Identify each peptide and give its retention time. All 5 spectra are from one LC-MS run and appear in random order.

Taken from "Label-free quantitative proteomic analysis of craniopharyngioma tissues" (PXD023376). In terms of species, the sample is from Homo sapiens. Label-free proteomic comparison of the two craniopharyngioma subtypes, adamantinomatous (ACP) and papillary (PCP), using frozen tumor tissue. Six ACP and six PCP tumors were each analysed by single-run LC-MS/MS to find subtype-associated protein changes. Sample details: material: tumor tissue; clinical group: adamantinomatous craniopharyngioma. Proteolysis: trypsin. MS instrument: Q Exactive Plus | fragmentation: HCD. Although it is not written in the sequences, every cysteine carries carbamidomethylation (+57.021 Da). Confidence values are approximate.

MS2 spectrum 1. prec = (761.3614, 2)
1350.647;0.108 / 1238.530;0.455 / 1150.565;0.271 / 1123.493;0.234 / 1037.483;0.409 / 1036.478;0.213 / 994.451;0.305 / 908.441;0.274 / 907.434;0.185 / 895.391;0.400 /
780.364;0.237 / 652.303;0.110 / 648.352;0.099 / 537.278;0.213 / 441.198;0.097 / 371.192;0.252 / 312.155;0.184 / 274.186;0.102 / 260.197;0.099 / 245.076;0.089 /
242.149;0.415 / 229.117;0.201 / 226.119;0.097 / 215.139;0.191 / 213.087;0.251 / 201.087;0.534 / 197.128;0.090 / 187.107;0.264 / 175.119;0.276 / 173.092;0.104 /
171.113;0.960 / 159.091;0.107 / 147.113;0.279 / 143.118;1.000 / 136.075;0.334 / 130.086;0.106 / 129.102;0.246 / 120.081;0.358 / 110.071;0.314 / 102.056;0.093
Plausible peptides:
1. GLIDEVN[Deamidated]QDFTNR [confident, 99%]
Fragment matches: [(102.06, "immonium E"), (120.08, "immonium F"), (143.12, "a2"), (171.11, "b2"), (175.12, "y1"), (229.12, "internal ID"), (245.08, "internal DE"), (537.28, "y4"), (652.30, "y5"), (780.36, "y6"), (895.39, "y7"), (994.45, "y8"), (1123.49, "y9"), (1238.53, "y10")]
Eluted at 131.9 min

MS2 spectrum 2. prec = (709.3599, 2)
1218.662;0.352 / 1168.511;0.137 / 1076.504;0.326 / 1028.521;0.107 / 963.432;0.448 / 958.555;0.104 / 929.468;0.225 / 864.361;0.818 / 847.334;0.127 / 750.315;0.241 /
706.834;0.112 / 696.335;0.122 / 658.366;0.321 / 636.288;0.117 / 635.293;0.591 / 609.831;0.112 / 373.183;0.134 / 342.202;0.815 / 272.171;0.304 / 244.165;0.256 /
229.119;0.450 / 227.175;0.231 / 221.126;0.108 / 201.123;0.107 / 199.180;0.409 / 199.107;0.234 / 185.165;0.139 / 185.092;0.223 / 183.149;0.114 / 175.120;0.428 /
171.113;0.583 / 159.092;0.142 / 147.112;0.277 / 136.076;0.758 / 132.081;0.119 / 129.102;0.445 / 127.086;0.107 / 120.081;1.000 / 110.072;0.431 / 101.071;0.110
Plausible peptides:
1. IDILVNN[Deamidated]GGMSQR [confident, 99%]
Fragment matches: [(101.07, "immonium Q"), (175.12, "y1"), (201.12, "a2"), (229.12, "b2"), (342.20, "b3"), (373.18, "y3-17"), (635.29, "y6"), (750.32, "y7"), (847.33, "y8-17"), (864.36, "y8"), (963.43, "y9"), (1028.52, "b10"), (1076.50, "y10")]
Eluted at 90.5 min

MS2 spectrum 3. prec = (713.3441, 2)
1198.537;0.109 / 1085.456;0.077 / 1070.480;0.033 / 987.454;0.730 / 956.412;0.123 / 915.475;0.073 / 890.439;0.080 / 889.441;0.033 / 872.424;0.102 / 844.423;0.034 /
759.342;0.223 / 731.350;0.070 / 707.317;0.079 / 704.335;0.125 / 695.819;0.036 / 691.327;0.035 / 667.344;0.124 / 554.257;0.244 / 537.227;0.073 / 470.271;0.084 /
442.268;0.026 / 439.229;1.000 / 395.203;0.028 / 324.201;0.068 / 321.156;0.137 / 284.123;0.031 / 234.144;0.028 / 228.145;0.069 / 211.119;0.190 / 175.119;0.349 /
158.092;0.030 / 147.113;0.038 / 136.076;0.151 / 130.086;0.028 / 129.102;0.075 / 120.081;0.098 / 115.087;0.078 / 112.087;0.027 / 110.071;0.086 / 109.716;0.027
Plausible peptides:
1. ARLECEIS[Formyl]TYR [fairly confident, 85%]
Fragment matches: [(112.09, "immonium R-17"), (136.08, "immonium Y"), (158.09, "y1-17"), (175.12, "y1"), (211.12, "b2-17"), (228.15, "b2"), (321.16, "y2-17"), (324.20, "b3-17"), (439.23, "y3"), (470.27, "b4"), (537.23, "y4-17"), (554.26, "y4"), (667.34, "y5"), (704.34, "precursor-18^2+"), (731.35, "a6"), (759.34, "b6"), (872.42, "b7"), (956.41, "y7"), (987.45, "b8"), (1070.48, "b9-18"), (1085.46, "y8"), (1198.54, "y9")]
Eluted at 32.6 min

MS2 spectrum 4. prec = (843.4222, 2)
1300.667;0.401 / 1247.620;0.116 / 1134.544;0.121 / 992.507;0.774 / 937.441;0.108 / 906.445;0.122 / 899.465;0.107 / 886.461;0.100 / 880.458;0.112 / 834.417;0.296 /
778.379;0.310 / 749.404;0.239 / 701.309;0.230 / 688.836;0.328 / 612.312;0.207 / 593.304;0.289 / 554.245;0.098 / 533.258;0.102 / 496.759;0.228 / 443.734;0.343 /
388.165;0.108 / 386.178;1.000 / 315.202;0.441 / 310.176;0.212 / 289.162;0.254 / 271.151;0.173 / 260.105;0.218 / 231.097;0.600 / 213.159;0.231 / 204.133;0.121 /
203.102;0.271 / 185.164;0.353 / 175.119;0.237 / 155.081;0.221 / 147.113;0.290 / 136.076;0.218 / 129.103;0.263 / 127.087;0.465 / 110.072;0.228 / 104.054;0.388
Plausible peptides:
1. NRN[Deamidated]HLLHVFDEYK [fairly confident, 95%]
Fragment matches: [(110.07, "immonium H"), (129.10, "y1-18"), (136.08, "immonium Y"), (147.11, "y1"), (271.15, "b2"), (310.18, "y2"), (386.18, "b3"), (443.73, "b7^2+"), (554.25, "y4"), (688.84, "b11^2+"), (701.31, "y5"), (749.40, "b6"), (834.42, "precursor-18^2+"), (886.46, "b7"), (937.44, "y7"), (1247.62, "b10"), (1300.67, "y10")]
Eluted at 49.7 min

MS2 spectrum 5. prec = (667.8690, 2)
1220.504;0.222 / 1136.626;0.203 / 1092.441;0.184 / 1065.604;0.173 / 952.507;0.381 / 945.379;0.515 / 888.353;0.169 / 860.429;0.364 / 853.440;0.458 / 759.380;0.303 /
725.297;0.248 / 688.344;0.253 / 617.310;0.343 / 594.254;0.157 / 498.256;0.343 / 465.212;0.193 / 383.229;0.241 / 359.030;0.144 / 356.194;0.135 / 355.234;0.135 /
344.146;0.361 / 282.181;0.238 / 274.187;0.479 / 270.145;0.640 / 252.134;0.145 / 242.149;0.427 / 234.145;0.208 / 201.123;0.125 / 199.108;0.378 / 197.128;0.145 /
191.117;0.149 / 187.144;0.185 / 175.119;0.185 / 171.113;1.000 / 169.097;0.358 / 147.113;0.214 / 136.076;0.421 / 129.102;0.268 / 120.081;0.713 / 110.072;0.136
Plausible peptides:
1. TPALVNAAVTYSK [confident, 99%]
Fragment matches: [(129.10, "y1-18"), (136.08, "immonium Y"), (147.11, "y1"), (169.10, "internal PA"), (171.11, "a2"), (199.11, "b2"), (201.12, "internal VT"), (234.15, "y2"), (242.15, "a3"), (252.13, "b3-18"), (270.15, "b3"), (282.18, "internal PAL"), (355.23, "a4"), (356.19, "internal VNAA"), (383.23, "b4"), (498.26, "y4"), (853.44, "y8"), (952.51, "y9"), (1136.63, "y11")]
Eluted at 70.2 min